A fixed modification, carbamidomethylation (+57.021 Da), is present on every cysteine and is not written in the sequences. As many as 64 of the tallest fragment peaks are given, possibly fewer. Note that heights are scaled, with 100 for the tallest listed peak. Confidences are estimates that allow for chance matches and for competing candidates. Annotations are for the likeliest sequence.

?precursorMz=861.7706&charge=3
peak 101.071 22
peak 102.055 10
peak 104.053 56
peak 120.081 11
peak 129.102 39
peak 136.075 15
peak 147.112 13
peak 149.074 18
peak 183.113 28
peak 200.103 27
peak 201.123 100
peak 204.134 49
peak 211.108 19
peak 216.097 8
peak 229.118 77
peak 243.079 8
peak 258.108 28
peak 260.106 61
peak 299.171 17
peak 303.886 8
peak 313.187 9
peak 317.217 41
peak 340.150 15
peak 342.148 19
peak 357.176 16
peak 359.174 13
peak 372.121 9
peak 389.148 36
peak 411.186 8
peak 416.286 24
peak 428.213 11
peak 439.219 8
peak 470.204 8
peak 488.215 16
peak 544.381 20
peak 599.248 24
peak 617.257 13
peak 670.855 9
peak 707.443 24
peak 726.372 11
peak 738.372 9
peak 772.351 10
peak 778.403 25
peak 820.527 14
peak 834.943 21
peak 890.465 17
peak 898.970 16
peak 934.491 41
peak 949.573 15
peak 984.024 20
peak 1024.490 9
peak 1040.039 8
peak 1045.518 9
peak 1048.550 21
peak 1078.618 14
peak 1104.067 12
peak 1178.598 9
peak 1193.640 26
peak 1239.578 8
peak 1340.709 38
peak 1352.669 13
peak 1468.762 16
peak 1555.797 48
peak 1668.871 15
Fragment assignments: 147.112 (y(1)+); 204.134 (y(2)+); 317.217 (y(3)+); 416.286 (y(4)+); 544.381 (y(5)+); 707.443 (y(6)+); 820.527 (y(7)+); 949.573 (y(8)+); 1078.618 (y(9)+); 1193.640 (y(10)+); 1340.709 (y(11)+); 670.855 (y(11)++); 1468.762 (y(12)+); 1555.797 (y(13)+); 778.403 (y(13)++); 1668.871 (y(14)+); 834.943 (y(14)++); 898.970 (y(15)++); 934.491 (y(16)++); 984.024 (y(17)++); 1048.550 (y(18)++); 229.118 (b(2)+); 488.215 (b(4)+); 617.257 (b(5)+); 129.102 (y(1)-H2O+); 726.372 (y(12)-NH3++); 890.465 (y(15)-NH3++); 1040.039 (y(18)-NH3++); 1104.067 (y(19)-NH3++); 211.108 (b(2)-H2O+); 342.148 (b(3)-H2O+); 470.204 (b(4)-H2O+); 599.248 (b(5)-H2O+); 102.055 (a(1)+); 201.123 (a(2)+); 200.103 (internal AQ); 216.097 (internal SQ); 258.108 (internal QE); 260.106 (internal MQ); 299.171 (internal VAQ); 313.187 (internal AQL); 357.176 (internal QEV); 359.174 (internal VMQ); 389.148 (internal MQE); 428.213 (internal QEVA); 101.071 (imm Q); 104.053 (imm M); 120.081 (imm F); 136.075 (imm Y)
Match: EVMQEVAQLSQFDEELYKVIGK
P(correct): 0.99
Competing matches: none found
Modifications: none | Calculated monoisotopic mass: 2582.2938 Da | Mass error: -1.5 ppm | Backbone bonds with an ion: 19 of 21 | Protein match: Serine--tRNA ligase, cytoplasmic (SARS1, P49591) | Position in protein: 232-253 | Organism: Homo sapiens | Order not fixed by the main ion series: E1-V2, M3-Q4

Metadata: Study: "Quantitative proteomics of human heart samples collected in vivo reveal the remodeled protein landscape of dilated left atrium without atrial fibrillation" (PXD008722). Taxonomy: Homo sapiens. Sample conditions: material: right atrium biopsy; clinical group: mitral valve regurgitation; fraction: 12. enzyme=trypsin. Which instrument and fragmentation? Q Exactive and HCD.